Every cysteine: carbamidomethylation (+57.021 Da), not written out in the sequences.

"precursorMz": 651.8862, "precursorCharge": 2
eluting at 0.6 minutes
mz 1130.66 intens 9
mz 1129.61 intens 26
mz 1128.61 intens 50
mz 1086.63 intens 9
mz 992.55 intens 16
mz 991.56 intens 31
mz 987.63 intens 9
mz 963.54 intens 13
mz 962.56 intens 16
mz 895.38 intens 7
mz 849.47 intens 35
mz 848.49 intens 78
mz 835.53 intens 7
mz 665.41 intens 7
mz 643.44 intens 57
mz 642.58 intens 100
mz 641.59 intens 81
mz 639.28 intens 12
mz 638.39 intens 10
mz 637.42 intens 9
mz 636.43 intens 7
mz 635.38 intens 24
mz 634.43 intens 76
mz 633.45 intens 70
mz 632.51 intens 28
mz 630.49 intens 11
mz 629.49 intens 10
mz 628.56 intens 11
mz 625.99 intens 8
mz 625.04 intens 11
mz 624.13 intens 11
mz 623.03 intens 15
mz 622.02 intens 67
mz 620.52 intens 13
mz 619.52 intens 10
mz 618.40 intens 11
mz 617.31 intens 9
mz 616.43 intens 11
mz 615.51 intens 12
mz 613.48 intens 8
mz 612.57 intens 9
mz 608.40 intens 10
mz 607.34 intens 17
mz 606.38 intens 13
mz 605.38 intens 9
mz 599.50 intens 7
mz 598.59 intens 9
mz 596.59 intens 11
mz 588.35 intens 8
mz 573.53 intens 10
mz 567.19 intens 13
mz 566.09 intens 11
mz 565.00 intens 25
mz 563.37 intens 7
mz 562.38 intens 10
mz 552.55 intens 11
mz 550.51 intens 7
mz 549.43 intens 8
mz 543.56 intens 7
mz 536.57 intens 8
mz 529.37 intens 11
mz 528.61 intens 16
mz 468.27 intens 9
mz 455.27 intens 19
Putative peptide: AQVRPLAVGVHR
P(correct): 99%
Alternative assignments: none found
Modified residues: none | Elemental formula: C57H99N21O14 | Theoretical neutral mass: 1301.7680 Da | Explained intensity: 34%
Interpreted peaks: 455.27 [b4] | 468.27 [y4] | 549.43 [y5-H2O] | 552.55 [y10(2+)] | 567.19 [y5] | 637.42 [a6] | 638.39 [y6] | 642.58 [p-H2O(2+)] | 665.41 [b6] | 835.53 [b8] | 848.49 [y8] | 849.47 [y8 13C] | 991.56 [b10] | 992.55 [b10 13C] | 1086.63 [y10-NH3] | 1128.61 [b11] | 1129.61 [b11 13C]

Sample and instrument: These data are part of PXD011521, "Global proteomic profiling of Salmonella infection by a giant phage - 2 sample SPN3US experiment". Proteins were proteolysed with trypsin. Source instrument: LTQ Orbitrap Velos. Fragment masses are of low resolution, good to about 0.5 m/z.